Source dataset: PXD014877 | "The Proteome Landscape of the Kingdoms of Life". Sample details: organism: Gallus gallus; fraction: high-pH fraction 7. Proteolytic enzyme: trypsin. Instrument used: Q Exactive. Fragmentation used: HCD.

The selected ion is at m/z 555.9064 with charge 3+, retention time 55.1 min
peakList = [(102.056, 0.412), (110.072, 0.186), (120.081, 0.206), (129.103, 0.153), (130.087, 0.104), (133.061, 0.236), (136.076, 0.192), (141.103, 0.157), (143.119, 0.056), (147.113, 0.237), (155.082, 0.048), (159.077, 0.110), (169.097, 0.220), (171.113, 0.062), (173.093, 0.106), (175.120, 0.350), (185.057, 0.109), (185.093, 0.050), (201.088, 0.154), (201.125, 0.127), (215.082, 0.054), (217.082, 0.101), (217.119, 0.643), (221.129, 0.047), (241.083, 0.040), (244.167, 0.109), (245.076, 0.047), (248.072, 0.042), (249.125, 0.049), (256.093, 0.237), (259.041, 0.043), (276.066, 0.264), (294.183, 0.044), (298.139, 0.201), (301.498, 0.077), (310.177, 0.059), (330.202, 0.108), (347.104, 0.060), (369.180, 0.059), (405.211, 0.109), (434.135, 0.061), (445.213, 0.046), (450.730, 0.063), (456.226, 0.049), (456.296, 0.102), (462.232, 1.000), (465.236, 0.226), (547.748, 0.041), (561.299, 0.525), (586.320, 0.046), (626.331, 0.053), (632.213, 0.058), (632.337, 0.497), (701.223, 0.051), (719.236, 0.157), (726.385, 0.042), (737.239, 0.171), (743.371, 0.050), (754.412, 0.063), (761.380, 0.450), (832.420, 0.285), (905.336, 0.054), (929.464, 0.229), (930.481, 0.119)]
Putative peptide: DC(+57.02)ASSESPAEAVGTER (very strong)
Elemental formula: C64H104N20O30S; Monoisotopic mass: 1664.6948 Da; Error: +1.5 ppm; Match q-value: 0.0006; Species: Gallus gallus; Measured neutral mass: 1664.697 Da; Stretches of unproven order: D1-C2, S5-S7, T14-E15
Ion assignments: y1 (175.120), y3 (405.211), y4 (462.232), y5 (561.299), y6 (632.337), y7 (761.380), y8 (832.420), y9 (929.464), y9 2+ (465.236), b2 (276.066), b3 (347.104), b4 (434.135), b7 (737.239), b9 (905.336), y7-H2O (743.371), b7-H2O (719.236), a2 (248.072), internal PA-CO (141.103), internal AV-CO (143.119), internal AS (159.077), internal PA (169.097), internal AV (171.113), internal AE-CO (173.093), internal SP (185.093), internal AE (201.088), internal SE (217.082), internal PAE (298.139), internal PAEA (369.180), E immonium (102.056)